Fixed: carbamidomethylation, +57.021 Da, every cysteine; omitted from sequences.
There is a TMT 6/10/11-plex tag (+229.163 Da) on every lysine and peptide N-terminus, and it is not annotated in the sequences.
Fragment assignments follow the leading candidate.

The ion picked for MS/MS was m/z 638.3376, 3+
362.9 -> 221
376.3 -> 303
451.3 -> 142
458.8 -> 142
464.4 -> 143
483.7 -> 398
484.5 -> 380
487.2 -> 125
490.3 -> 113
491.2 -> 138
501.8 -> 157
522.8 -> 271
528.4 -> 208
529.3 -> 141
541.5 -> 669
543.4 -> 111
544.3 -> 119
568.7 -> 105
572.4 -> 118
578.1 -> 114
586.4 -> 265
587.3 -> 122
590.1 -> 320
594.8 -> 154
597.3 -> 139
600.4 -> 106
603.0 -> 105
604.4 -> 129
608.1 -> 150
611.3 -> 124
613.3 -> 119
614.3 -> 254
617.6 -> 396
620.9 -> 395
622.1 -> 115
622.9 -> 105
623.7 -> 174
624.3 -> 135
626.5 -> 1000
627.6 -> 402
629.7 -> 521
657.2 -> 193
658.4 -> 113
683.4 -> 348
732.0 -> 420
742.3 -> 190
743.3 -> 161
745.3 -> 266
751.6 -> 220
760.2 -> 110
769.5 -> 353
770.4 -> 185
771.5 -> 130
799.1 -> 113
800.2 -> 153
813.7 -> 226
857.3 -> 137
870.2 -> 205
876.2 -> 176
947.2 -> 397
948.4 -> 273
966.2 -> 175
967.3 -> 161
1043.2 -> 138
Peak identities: 451.3 is y3+; 614.3 is y4+; 742.3 is y5+; 857.3 is y6+; 464.4 is b7++; 732.0 is b11++; 624.3 is b4-NH3+; 586.4 is y9++ or b9++
Candidates, best first:
* LANLTQGEDQYYLR (prob. 90%)
PTMs: only the fixed ones
Theoretical neutral mass: 1911.9893 Da
Matched intensity: 12%
Source protein: Clusterin (CLU, P10909)
Location: 372-385
Species: Homo sapiens
Observed mass: 1911.991 Da

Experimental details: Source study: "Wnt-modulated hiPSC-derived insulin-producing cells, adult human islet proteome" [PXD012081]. The specimen is from Homo sapiens. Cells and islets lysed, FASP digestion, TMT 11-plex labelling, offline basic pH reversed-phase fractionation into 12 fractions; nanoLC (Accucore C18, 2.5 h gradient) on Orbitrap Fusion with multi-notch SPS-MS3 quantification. Experimental condition: run type: fraction series; material: hiPSC-derived pancreatic endocrine cells and adult pancreatic islets (mixed in TMT pool); extract: basic pH reversed-phase peptide fraction. The digest was prepared with trypsin. Fragmentation: CID; instrument: Orbitrap Fusion. Fragments were measured at unit resolution, so match them within 0.5 m/z.